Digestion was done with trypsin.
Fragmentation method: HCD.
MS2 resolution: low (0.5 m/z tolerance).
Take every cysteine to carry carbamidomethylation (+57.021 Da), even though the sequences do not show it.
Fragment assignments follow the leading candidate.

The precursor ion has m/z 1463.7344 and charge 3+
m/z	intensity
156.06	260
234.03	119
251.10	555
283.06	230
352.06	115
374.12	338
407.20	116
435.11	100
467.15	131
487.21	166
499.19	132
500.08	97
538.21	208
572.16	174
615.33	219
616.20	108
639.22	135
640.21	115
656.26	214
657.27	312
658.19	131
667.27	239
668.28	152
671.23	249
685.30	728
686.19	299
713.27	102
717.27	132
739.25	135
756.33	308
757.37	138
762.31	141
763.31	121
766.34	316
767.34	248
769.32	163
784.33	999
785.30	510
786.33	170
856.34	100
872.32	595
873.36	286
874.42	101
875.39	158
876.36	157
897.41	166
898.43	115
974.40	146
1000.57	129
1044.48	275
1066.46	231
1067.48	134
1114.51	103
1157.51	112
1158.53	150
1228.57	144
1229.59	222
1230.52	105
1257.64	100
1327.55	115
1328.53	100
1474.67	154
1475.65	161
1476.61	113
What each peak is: 156.06 [y1], 234.03 [b4++ or b2-NH3], 251.10 [b2], 352.06 [b3], 374.12 [y3], 467.15 [b4], 538.21 [b5], 656.26 [b12++], 657.27 [a6], 667.27 [b6-H2O], 685.30 [b6], 686.19 [b6 13C], 756.33 [a7], 766.34 [b7-H2O], 784.33 [b7], 785.30 [b7 13C], 872.32 [y7], 873.36 [y7 13C], 1000.57 [y8], 1066.46 [b10], 1067.48 [b10 13C], 1114.51 [y9], 1228.57 [y10], 1327.55 [y11], 1328.53 [y11 13C], 1474.67 [y12], 1475.65 [y24++]
Peptide matches: {"LHTDAFVPGQPFELQFLVLENEYQVFVNNKPICQFAH": "very likely, 90%"}
Monoisotopic mass: 4388.1728 Da
Explained intensity: 59%
Backbone bonds with an ion: 17 of 36
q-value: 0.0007
Observed mass: 4388.181 Da
Specificity: one end was not made by the enzyme